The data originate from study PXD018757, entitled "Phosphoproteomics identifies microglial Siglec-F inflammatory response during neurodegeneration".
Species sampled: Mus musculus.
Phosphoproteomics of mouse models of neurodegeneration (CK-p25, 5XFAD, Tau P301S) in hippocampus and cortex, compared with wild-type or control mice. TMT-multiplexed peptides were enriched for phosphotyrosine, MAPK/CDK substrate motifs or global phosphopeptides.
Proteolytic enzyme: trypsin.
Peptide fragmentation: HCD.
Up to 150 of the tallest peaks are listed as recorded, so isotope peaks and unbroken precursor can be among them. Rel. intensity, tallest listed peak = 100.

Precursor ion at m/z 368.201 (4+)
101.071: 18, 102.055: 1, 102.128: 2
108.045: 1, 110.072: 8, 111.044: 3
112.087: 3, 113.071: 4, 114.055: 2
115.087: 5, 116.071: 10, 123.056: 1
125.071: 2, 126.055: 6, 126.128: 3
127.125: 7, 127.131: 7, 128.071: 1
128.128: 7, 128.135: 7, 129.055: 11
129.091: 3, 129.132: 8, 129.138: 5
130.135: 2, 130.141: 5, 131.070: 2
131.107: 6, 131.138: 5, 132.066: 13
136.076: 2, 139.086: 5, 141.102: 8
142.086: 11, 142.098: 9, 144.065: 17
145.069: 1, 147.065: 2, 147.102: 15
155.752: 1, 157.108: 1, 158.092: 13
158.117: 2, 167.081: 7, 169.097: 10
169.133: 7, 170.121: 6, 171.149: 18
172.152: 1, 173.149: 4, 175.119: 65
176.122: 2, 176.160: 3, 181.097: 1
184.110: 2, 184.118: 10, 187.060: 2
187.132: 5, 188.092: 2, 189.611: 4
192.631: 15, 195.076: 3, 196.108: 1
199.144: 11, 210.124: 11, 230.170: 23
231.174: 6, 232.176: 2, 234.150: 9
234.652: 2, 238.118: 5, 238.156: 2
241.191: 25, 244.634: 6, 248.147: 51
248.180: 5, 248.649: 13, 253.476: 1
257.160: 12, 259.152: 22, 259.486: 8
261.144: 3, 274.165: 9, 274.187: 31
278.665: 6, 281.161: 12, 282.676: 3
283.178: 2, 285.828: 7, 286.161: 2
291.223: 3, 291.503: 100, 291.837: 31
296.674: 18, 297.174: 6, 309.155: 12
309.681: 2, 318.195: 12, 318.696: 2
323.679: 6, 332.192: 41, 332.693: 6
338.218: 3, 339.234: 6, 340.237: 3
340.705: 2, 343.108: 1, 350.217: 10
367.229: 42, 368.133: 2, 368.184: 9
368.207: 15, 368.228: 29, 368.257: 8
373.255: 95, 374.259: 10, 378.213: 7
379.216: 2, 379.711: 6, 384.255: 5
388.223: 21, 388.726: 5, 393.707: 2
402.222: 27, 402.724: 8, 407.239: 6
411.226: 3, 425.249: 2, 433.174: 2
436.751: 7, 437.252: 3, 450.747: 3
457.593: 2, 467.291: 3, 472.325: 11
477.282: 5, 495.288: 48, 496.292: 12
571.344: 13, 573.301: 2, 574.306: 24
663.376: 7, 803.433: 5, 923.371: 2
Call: [TMT6plex]-HQPAAS[Phospho]PVVVR - 0.99
Bond coverage: 8 of 10 | Species: Mus musculus | Observed mass: 1468.775 Da | Order taken from the database: A5-P7
Fragment ions: 175.119 is y1 | 274.187 is y2 | 373.255 is y3 | 187.132 is y3++ | 472.325 is y4 | 184.118 is b1++ | 495.288 is b2 | 248.147 is b2++ | 296.674 is b3++ | 663.376 is b4 | 332.192 is b4++ | 157.108 is y1-H2O | 158.092 is y1-NH3 | 257.160 is y2-NH3 | 477.282 is b2-H2O | 323.679 is b4-NH3++ | 803.433 is b6-H3PO4 | 402.222 is b6-H3PO4++ | 450.747 is b7-H3PO4++ | 339.234 is a1 | 467.291 is a2 | 141.102 is internal-PA-CO | 169.097 is internal-PA | 171.149 is internal-VV-CO | 199.144 is internal-VV | 101.071 is Imm-Q | 110.072 is Imm-H | 112.087 is Imm-R-NH3 | 230.170 is cleaved tag | 126.128 is tag reporter | 127.125 is tag reporter | 127.131 is tag reporter | 128.128 is tag reporter | 128.135 is tag reporter | 129.132 is tag reporter | 129.138 is tag reporter | 130.135 is tag reporter | 130.141 is tag reporter | 131.138 is tag reporter | 172.152 is internal-VV-CO iso1 | 176.122 is y1 iso1 | 231.174 is cleaved tag iso1 | 232.176 is cleaved tag iso2 | 248.649 is b2++ iso1 | 297.174 is b3++ iso1 | 332.693 is b4++ iso1 | 340.237 is a1 iso1 | 374.259 is y3 iso1 | 402.724 is b6-H3PO4++ iso1 | 496.292 is b2 iso1